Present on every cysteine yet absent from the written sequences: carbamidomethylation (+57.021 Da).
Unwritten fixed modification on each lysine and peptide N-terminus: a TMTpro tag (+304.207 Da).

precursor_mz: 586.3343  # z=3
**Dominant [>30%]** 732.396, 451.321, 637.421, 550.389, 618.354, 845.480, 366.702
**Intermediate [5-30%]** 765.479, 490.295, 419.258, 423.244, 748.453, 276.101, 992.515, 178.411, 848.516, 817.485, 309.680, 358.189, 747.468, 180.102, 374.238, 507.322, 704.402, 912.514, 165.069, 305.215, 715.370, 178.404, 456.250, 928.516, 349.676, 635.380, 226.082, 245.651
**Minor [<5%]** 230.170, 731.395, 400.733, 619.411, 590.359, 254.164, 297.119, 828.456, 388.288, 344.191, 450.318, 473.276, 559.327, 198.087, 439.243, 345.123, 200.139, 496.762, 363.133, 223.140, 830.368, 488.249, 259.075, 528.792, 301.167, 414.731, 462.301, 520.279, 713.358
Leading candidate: NAQNLM(+15.99)QSVK
Confidence: 99%
Alternatives: none found
Mods: oxidation on M6 | Molecular formula: C62[13C]14H131N17[15N]4O23S | Precursor error: +0.7 ppm | Share of listed intensity explained: 73% | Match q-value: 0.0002 | Protein: Vinculin (VCL, P18206) | Residues: 1094-1103 | Peptide ends: one end was not made by the enzyme | Order not shown by the fragments: none
Peaks accounted for:
internal M(+15.99)Q 276.10
intact tag 305.22
internal M(+15.99)QS-H2O 345.12
internal M(+15.99)QS 363.13
y4-H2O 2+ 374.24
b1 419.26
y1 451.32
a2 462.30
b2 490.30
y2 550.39
a3 590.36
b3 618.35
y3-H2O 619.41
y3 637.42
a4 704.40
b4-NH3 715.37
b4 732.40
y4-H2O 747.47
y4-NH3 748.45
y4 765.48
a5 817.49
b5-NH3 828.46
b5 845.48
y5-CH4SO 848.52
y5 912.51
b6-CH4SO 928.52
b6 992.52

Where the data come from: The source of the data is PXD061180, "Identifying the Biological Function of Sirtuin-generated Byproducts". The sample was prepared from Homo sapiens. Conditions of this sample: strain: HCT116; material: cell lysate; extract: soluble fraction after 48-58 °C heat gradient; multiplexed treatments: water control, O-acetyl-ADP-ribose, ADP-ribose, nicotinamide, NAD, AMP (1 mM each). Proteolysis: trypsin. The measurements used Orbitrap Fusion Lumos as the mass spectrometer and HCD for fragmentation.